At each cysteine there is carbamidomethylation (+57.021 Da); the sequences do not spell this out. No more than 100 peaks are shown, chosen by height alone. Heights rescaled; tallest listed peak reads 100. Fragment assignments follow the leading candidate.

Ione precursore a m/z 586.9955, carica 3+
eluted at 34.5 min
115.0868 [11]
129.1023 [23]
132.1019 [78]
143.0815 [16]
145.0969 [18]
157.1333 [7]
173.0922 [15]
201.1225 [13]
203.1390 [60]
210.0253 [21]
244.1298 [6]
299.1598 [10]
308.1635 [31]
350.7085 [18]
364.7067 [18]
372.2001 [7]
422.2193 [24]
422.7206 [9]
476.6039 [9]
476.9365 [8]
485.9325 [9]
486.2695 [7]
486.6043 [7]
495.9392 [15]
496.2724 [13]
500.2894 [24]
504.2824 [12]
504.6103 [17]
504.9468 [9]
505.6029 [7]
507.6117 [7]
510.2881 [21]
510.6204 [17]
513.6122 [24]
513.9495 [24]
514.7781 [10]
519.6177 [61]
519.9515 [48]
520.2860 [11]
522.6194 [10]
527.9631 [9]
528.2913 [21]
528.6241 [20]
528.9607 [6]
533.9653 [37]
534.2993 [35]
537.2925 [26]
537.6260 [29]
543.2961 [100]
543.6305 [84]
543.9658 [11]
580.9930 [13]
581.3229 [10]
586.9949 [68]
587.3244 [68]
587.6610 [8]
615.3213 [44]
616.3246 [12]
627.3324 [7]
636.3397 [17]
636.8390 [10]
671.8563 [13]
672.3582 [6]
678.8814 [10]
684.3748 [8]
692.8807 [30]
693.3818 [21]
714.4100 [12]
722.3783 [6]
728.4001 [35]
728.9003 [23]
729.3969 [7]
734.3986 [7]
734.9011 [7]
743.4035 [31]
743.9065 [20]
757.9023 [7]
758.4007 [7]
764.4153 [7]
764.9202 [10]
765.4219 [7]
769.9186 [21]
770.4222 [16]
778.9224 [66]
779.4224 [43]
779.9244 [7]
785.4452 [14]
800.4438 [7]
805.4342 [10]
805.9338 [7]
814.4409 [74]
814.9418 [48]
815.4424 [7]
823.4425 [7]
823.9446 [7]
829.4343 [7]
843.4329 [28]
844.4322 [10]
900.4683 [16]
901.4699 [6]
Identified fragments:
m/z 115.0868: int. AA-CO
m/z 132.1019: y1
m/z 143.0815: int. AA
m/z 145.0969: int. TA-CO
m/z 173.0922: int. TA
m/z 203.1390: y2
m/z 244.1298: int. KD
m/z 299.1598: b5-H2O++
m/z 308.1635: b5++
m/z 364.7067: b6++
m/z 372.2001: b3
m/z 422.2193: b7++
m/z 422.7206: b7++ isotope
m/z 500.2894: b4
m/z 514.7781: b9++
m/z 580.9930: p-H2O+++
m/z 581.3229: p-H2O+++ isotope
m/z 586.9949: p+++
m/z 587.3244: a5
m/z 615.3213: b5
m/z 616.3246: b5 isotope
m/z 627.3324: b11-H2O++
m/z 636.3397: b11++
m/z 636.8390: b11++ isotope
m/z 684.3748: b12-NH3++
m/z 692.8807: b12++
m/z 693.3818: b12++ isotope
m/z 714.4100: y7-NH3
m/z 728.4001: b6
m/z 729.3969: b6 isotope
m/z 734.3986: b13-H2O++
m/z 734.9011: b13-H2O++ isotope
m/z 743.4035: b13++
m/z 743.9065: b13++ isotope
m/z 769.9186: b14-H2O++
m/z 770.4222: b14-H2O++ isotope
m/z 778.9224: b14++
m/z 779.4224: b14++ isotope
m/z 779.9244: b14++ 2nd isotope
m/z 805.4342: b15-H2O++
m/z 805.9338: b15-H2O++ isotope
m/z 814.4409: b15++
m/z 814.9418: b15++ isotope
m/z 815.4424: b15++ 2nd isotope
m/z 843.4329: b7
m/z 844.4322: b7 isotope
Top hit: RSQKDIDGKKDITAAL (confidence 99%)
Modified residues: none; Molecular formula: C74H131N23O26; Backbone bonds with an ion: 11 of 15; From protein: Dynamin-1 (DNM1, Q05193)

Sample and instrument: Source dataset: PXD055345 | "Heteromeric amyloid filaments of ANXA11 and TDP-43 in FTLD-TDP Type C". Biological source: Homo sapiens. Conditions of this sample: material: prefrontal cortex, sarkosyl-insoluble filament extract; clinical group: FTLD-TDP type C; extract: sarkosyl-insoluble, chymotrypsin digest; fraction: 2. Protein cleavage by chymotrypsin. Peptides were fragmented with HCD and the spectra were recorded on Q Exactive Plus.